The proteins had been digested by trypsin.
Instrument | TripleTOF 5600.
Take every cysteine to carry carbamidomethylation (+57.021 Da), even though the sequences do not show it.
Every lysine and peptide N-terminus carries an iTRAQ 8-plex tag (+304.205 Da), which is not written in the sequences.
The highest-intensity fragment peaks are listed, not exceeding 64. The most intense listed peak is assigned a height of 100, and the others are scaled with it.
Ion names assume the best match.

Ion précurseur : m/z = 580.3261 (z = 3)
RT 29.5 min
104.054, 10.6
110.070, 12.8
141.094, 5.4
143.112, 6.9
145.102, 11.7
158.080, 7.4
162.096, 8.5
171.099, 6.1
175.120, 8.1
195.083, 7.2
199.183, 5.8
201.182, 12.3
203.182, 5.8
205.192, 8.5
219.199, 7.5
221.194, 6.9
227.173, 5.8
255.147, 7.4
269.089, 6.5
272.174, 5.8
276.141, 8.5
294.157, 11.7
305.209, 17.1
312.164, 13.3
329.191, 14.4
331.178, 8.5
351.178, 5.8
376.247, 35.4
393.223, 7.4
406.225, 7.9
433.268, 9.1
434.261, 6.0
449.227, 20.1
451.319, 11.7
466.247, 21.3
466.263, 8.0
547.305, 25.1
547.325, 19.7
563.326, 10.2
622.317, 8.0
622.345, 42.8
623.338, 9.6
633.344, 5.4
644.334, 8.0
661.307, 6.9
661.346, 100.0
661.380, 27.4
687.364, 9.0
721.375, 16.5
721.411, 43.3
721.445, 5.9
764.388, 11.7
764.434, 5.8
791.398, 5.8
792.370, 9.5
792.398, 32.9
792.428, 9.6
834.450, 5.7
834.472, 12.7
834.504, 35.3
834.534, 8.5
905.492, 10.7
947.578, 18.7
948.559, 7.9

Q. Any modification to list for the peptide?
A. No, none to report.

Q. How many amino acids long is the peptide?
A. 14 residues long.

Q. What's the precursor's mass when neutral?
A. 1737.956 Da. Working: subtract the proton mass 1.00728 from the m/z, then multiply by 3.

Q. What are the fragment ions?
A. imm. M (104.054), imm. H (110.070), y1 (175.120), internal LL (227.173), y2-17 (255.147), y2 (272.174), internal GVH (294.157), y3-17 (312.164), y3 (329.191), internal GVHG (351.178), b1 (376.247), internal VGVH (393.223), b2 (433.268), y4-17 (449.227), y4 (466.247), b3 (547.305), y6 (622.345), b4-17 (644.334), b4 (661.346), y7 (721.411), b5 (792.398), y8 (834.504), b6 (905.492), y9 (947.578)

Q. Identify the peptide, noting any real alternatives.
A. AGNNMLLVGVHGPR
Certainty: 99%

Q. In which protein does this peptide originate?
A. Calponin-homology (CH) domain-containing protein (FLNA, A0ABI7VSR4), residues 2585 to 2598.

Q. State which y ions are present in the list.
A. y1, y2, y3, y4, y6, y7, y8 and y9.

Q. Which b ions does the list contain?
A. b1, b2, b3, b4, b5 and b6.

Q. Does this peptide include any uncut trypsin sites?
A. Missed sites: 0.